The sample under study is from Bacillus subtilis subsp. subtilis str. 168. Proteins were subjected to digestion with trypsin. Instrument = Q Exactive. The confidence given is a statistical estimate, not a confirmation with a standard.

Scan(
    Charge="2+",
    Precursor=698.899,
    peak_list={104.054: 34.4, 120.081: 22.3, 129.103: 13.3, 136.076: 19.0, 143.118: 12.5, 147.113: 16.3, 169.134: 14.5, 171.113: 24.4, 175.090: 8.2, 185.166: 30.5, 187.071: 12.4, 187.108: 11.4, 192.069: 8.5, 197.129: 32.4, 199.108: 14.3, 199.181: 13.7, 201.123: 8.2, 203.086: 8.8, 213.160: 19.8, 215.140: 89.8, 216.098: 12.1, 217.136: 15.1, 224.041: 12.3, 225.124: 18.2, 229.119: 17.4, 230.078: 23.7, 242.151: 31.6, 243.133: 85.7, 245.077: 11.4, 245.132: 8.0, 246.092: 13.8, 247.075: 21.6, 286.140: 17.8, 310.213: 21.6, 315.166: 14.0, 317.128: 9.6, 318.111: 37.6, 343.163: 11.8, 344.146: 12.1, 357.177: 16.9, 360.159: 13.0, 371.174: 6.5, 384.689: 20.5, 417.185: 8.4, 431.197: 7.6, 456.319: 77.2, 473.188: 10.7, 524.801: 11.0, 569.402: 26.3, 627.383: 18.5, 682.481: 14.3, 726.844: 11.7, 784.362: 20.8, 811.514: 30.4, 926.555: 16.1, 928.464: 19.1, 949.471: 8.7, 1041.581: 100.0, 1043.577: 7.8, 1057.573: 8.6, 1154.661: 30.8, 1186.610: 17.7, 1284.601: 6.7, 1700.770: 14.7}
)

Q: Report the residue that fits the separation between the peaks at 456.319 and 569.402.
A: The peaks are 113.083 apart, matching leucine or isoleucine (L/I) with residue mass 113.084.

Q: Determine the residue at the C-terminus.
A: K, lysine.

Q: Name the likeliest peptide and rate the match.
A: ELIDDEILPVLK
How sure: 0.99

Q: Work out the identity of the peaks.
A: 147.113 is y1 | 456.319 is y4 | 569.402 is y5 | 682.481 is y6 | 811.514 is y7 | 926.555 is y8 | 1041.581 is y9 | 1154.661 is y10 | 243.133 is b2 | 129.103 is y1-18 | 225.124 is b2-18 | 215.140 is a2 | 310.213 is int LPV | 344.146 is int IDD | 473.188 is int IDDE

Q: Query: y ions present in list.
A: y1, y4, y5, y6, y7, y8, y9 and y10.